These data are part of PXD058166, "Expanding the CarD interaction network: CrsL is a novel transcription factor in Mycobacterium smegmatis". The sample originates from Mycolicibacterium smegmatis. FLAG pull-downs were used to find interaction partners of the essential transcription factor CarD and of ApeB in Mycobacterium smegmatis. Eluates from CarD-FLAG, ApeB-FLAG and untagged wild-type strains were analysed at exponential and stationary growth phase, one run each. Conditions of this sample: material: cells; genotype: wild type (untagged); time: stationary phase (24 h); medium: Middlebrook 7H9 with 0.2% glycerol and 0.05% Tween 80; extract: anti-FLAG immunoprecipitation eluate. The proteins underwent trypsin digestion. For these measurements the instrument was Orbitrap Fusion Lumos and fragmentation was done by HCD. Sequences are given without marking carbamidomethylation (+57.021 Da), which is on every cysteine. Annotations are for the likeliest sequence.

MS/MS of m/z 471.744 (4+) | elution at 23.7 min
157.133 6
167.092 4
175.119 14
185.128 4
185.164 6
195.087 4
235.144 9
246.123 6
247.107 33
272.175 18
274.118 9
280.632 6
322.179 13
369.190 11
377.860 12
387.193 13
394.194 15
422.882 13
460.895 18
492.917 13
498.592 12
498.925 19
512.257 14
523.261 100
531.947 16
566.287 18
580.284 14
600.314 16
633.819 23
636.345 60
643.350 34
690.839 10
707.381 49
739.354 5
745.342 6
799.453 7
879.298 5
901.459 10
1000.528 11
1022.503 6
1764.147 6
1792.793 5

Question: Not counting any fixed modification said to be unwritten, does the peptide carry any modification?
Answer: Modifications to report: none.

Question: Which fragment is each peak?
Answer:
mz,ion
175.12,y1 +R
523.26,y4 +GYQ
636.35,y5 +I
707.38,y6 +A
901.46,y8 +GH
1000.53,y9 +V
633.82,y11(2+) +HE
422.88,y11(3+)
690.84,y12(2+) +N
460.90,y12(3+)
498.59,y13(3+) +I
274.12,b2-H2O
600.31,b5-H2O
369.19,b6-H2O(2+)
1022.50,b9-H2O
580.28,b10-H2O(2+)
157.13,int. AI-CO
167.09,int. GH-CO
185.13,int. AI
195.09,int. GH
498.93,y13(3+) M+1

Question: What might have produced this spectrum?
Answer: QYVINHEVGHAIGYQR
Est. probability: 0.99

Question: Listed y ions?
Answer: y1, y4, y5, y6, y8, y9, y11, y12 and y13.

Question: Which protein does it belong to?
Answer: Peptidase metallopeptidase domain-containing protein (MSMEG_1936, A0QTR4), residues 278 to 293.